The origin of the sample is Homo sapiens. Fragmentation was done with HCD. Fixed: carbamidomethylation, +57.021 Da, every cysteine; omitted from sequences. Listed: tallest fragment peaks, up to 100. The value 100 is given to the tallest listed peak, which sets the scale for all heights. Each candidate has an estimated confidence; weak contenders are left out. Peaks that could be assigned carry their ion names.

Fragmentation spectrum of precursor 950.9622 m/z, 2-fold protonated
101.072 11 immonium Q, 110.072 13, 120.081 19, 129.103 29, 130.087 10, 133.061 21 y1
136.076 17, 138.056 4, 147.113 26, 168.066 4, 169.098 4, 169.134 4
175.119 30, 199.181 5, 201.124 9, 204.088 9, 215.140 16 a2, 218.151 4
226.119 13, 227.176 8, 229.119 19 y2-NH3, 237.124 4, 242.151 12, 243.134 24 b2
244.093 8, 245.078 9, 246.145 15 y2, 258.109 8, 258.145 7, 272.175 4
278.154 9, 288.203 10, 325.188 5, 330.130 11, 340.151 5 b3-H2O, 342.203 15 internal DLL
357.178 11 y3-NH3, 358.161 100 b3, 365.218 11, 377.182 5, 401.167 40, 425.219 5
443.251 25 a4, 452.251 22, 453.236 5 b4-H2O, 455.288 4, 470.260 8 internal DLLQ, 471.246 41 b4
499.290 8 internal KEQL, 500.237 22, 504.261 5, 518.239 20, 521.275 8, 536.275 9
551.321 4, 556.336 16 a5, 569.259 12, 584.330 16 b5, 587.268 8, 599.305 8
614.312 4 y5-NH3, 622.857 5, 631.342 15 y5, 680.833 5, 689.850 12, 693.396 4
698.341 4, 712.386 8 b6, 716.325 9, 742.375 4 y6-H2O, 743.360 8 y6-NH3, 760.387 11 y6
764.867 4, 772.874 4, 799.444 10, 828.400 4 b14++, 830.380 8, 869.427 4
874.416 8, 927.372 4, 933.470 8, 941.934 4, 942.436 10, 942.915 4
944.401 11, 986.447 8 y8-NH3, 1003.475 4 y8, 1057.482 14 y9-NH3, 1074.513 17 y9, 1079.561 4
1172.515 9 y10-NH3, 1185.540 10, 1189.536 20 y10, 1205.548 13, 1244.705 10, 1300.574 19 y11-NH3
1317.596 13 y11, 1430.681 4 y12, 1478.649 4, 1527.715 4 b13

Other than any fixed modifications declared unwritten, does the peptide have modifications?
No, there is none to report.

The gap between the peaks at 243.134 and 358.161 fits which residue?
The spacing comes out at 115.027. That corresponds to aspartate (D), residue mass 115.027.

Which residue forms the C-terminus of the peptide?
Asparagine [N].

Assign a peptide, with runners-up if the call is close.
LEDLLQDAQDEKEQLN (prob. 0.99)

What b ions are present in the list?
b2, b3, b4, b5, b6, b13 and b14.

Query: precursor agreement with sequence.
The error is +1.9 ppm relative to the theoretical m/z of 950.9604.